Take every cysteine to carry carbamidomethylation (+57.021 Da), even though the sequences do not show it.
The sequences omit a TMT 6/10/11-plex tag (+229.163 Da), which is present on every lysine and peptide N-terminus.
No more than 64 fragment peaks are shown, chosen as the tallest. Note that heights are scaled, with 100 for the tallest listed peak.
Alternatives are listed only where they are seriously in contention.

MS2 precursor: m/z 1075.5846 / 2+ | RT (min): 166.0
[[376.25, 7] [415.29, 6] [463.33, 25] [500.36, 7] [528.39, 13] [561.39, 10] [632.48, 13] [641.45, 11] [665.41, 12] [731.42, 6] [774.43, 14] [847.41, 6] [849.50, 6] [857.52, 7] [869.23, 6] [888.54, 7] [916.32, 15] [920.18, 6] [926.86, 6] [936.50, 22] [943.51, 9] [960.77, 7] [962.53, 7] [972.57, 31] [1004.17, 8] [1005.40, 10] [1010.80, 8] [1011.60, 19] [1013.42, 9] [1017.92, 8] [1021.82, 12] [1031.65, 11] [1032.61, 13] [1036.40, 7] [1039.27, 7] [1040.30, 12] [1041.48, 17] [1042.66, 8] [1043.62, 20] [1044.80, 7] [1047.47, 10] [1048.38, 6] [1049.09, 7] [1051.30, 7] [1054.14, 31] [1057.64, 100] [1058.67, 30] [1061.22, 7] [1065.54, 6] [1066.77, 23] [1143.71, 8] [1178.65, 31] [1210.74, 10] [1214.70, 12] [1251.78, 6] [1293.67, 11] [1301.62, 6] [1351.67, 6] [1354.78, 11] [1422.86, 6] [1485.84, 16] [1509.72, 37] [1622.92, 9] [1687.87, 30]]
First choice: ANLISEDIESAISDSK
Confidence: 99%
Mods: only the fixed ones | Formula: C86[13C]8H158N20[15N]2O34 | Mass error: +1.2 ppm | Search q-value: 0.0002 | Protein: Epidermal growth factor receptor kinase substrate 8 (Eps8, Q08509) | Measured neutral mass: 2149.155 Da | Residues whose order the peaks leave open: A1-N2, A11-I12, S13-D14
Assignments: {"y1": 376.25, "b2": 415.29, "y2": 463.33, "a3": 500.36, "b3": 528.39, "y3-NH3": 561.39, "b4": 641.45, "y4": 665.41, "y6": 849.50, "b6": 857.52, "y7": 936.50, "b7": 972.57, "a8": 1057.64, "y8": 1065.54, "p-H2O²⁺": 1066.77, "y9": 1178.65, "b9": 1214.70, "y10": 1293.67, "b10": 1301.62, "b11-H2O": 1354.78, "y11": 1422.86, "b12": 1485.84, "y12": 1509.72, "y13": 1622.92, "b14": 1687.87}

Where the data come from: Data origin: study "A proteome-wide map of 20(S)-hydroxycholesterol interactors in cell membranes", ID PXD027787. The biological source of the sample is Mus musculus. Sample details: strain: NIH3T3; material: cell lysate; extract: biotinylated 20(S)-hydroxycholesterol probe pulldown; method: TMT6plex labelling, real-time search. The protease here was trypsin. The peptide ions were fragmented by CID. Expect fragment mass errors of up to 0.5 m/z.